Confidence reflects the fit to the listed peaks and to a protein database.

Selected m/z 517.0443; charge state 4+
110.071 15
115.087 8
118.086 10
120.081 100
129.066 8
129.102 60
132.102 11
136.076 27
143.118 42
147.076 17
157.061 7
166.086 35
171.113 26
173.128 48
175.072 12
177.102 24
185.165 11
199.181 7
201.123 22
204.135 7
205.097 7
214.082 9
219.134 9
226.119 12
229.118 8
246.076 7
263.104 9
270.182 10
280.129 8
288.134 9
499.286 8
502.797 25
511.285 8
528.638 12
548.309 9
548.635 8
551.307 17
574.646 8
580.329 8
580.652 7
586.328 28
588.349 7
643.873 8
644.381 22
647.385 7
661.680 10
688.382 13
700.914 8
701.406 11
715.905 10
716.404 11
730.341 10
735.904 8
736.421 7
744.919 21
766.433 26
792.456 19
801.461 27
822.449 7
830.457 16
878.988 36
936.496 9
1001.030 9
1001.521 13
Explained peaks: y1 166.09; y2 280.13; b4 551.31; b11^2 644.38; b15^2 801.46; y2-NH3 263.10; b15-H2O^2 792.46; internal PDGKI 511.29; H immonium 110.07; F immonium 120.08
Candidates, best first: {"REKHPDGKILIIGGSIANF": "fairly high"}
Modified residues: none
Elemental formula: C93H153N27O26
Mass error: +0.0 ppm
Intensity explained: 25%
Bonds covered: 5 of 18
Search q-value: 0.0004
Protein: ATP-citrate synthase (ACLY, P53396)
Location: 329-347
Observed mass: 2064.148 Da

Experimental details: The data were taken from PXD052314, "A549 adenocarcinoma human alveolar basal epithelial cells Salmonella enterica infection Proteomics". Species listed for the study: Escherichia coli and Homo sapiens. Conditions of this sample: strain: A549; material: cells. No protease digestion was performed before the peptides were measured. The spectra come from Orbitrap Exploris 480, and fragmentation was by HCD.